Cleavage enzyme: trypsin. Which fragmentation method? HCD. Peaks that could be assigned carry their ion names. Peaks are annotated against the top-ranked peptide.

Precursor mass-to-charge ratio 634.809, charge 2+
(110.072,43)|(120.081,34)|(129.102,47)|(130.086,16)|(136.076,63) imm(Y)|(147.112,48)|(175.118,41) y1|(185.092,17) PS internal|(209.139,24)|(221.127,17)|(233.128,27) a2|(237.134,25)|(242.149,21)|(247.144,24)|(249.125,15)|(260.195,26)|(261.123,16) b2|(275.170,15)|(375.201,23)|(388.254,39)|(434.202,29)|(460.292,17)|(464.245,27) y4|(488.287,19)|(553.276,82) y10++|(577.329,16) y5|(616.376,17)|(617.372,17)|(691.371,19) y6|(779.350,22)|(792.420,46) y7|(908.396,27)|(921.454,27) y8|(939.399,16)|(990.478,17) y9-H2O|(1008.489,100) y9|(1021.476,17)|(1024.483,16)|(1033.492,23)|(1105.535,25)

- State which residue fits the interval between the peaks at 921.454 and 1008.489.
  The step is 87.035; serine (S) has residue mass 87.032 and matches it.

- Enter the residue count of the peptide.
  11 residues.

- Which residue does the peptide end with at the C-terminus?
  It is arginine (R).

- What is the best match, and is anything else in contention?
  YPSETNLTTSR [very strong]

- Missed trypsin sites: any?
  None.